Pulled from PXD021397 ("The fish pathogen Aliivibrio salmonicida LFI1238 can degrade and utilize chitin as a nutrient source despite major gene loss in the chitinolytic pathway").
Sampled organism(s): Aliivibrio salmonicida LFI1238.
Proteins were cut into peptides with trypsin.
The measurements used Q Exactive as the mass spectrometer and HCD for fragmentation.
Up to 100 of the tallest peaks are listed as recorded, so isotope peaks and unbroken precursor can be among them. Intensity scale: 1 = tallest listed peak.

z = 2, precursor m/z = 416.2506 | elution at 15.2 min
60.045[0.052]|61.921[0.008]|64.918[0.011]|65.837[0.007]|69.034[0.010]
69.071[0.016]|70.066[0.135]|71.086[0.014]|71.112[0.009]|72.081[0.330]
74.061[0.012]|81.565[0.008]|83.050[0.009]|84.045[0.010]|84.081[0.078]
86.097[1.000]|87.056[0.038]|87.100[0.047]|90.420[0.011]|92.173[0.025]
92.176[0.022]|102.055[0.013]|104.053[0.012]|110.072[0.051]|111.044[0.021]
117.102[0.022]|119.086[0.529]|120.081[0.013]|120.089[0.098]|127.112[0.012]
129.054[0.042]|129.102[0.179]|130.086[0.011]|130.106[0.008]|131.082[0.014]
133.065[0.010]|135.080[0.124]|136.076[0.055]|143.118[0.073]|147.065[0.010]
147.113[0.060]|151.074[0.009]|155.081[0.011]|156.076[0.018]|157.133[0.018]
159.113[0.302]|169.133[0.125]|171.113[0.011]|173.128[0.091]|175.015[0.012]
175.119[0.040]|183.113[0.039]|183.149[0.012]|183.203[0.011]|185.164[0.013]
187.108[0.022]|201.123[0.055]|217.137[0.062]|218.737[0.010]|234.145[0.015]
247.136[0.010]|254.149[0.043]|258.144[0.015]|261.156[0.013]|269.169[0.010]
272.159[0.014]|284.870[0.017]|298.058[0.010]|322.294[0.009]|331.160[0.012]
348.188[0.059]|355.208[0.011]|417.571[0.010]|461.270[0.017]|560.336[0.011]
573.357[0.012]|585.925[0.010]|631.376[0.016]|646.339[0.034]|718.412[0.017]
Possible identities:
1. ISAVISNK | near certain, 99%
Modified residues: none
Elemental formula: C36H66N10O12
Error: +0.6 ppm
Explained intensity: 52%
Backbone bonds with an ion: 7 of 7
Taxon: Aliivibrio salmonicida
Neutral mass: 830.487 Da
Annotation: 147.113 y1 | 261.156 y2 | 348.188 y3 | 461.270 y4 | 560.336 y5 | 631.376 y6 | 718.412 y7 | 201.123 b2 | 272.159 b3 | 129.102 y1-H2O | 130.086 y1-NH3 | 331.160 y3-NH3 | 183.113 b2-H2O | 254.149 b3-H2O | 173.128 a2 | 143.118 int(AV-CO) | 171.113 int(AV) | 258.144 int(SAV) | 60.045 imm. S | 72.081 imm. V | 84.081 imm. K-NH3 | 86.097 imm. L/I | 87.056 imm. N | 87.100 imm. L/I isotope | 130.106 y1-H2O isotope